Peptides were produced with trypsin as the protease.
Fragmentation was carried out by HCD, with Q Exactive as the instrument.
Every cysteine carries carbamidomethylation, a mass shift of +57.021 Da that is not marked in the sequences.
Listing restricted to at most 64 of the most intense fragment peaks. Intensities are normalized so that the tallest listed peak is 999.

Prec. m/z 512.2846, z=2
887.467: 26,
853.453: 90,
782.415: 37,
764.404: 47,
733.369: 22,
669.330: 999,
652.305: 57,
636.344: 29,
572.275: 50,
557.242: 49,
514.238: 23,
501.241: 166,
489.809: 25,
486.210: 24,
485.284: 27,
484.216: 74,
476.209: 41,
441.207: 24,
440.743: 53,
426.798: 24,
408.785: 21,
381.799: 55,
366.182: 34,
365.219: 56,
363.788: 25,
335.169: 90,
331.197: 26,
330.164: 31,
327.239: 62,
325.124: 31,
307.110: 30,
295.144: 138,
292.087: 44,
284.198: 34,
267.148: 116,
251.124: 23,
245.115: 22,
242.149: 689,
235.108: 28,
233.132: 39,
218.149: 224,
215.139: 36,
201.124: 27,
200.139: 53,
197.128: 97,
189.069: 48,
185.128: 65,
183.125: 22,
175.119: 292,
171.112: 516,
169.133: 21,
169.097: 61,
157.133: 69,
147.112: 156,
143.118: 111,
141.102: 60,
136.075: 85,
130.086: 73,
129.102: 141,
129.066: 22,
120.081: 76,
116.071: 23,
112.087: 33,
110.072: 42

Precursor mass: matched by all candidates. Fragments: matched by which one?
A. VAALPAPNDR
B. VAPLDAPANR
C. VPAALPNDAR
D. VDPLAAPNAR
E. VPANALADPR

Candidate A: VAALPAPNDR.

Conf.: 99%
Fragment assignments:
- immonium R-NH3, 112.087
- PA-CO internal, 141.102
- a2, 143.118
- AL-CO internal, 157.133
- PA internal, 169.097
- b2, 171.112
- y1, 175.119
- AL internal, 185.128
- b3, 242.149
- y6 2+, 335.169
- y4-NH3, 484.216
- y4, 501.241
- y5, 572.275
- y6-NH3, 652.305
- y6, 669.330
- y7-H2O, 764.404
- y7, 782.415
- y8, 853.453